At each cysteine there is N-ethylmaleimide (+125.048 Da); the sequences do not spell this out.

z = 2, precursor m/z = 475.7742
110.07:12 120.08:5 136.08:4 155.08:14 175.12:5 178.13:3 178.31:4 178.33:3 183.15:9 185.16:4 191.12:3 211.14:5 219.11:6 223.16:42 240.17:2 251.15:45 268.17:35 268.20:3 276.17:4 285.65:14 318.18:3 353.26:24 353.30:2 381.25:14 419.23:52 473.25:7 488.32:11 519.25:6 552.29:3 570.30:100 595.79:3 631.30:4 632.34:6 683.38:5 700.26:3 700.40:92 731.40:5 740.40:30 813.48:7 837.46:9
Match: LPGLPPNSR - more likely than not / IPGIPPNSR - less likely
Ions assigned, taking the likeliest candidate: 570.30 = y(5), 419.23 = y(8) 2+, 268.17 = b(3), 740.40 = y(7), 353.26 = a(4), 155.08 = internal PG, 285.65 = y(5) 2+, 381.25 = b(4), 183.15 = a(2), 837.46 = y(8), 473.25 = y(4), 211.14 = b(2), 175.12 = y(1), 683.38 = y(6), 552.29 = y(5)-H2O, 240.17 = a(3)

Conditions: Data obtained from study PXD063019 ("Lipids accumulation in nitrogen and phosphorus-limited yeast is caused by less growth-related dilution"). The study covers Yarrowia lipolytica and Rhodotorula toruloides. Recorded for this sample: strain: IFO0880; material: cells; method: label-free data-dependent acquisition, Orbitrap Fusion Lumos. Protein digestion was performed with trypsin. Ions fragmented via HCD.